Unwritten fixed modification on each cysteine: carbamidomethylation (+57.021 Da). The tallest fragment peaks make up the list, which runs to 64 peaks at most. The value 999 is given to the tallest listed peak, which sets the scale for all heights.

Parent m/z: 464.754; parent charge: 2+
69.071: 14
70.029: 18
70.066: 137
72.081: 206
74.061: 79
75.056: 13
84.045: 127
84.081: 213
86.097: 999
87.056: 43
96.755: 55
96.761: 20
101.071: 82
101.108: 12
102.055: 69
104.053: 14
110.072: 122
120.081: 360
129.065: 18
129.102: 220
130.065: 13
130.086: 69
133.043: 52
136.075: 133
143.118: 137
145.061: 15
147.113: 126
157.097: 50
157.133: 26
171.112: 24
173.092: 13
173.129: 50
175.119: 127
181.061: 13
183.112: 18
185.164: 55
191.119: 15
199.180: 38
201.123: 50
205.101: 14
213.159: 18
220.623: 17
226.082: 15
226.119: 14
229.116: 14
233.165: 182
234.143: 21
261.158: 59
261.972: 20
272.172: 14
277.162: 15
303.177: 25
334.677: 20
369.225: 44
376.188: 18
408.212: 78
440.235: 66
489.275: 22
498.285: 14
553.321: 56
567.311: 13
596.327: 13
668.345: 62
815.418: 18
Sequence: LFDLHQR
Estimated confidence: 99%
Modifications: none | Calculated mass: 927.4926 Da | Intensity explained: 53% | Bonds covered: 6 of 6 | Protein match: Eukaryotic translation initiation factor 3 subunit F (TRIADDRAFT_51319, B3RIH4) | Position in protein: 75-81 | Measured neutral mass: 927.493 Da
Peaks accounted for:
84.045 → imm. Q-NH3
86.097 → imm. L/I
101.071 → imm. Q
110.072 → imm. H
120.081 → imm. F
175.119 → y1
201.123 → internal DL-CO
229.116 → internal DL
233.165 → a2
261.158 → b2
277.162 → y4^2
303.177 → y2
334.677 → y5^2
376.188 → b3
408.212 → y6^2
440.235 → y3
489.275 → b4
553.321 → y4
668.345 → y5
815.418 → y6

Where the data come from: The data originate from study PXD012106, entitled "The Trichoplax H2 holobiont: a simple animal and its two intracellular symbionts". The sample was prepared from Trichoplax sp. H2. Recorded for this sample: material: whole animals. The digesting enzyme was trypsin. Spectra were acquired by HCD fragmentation; the instrument was Q Exactive.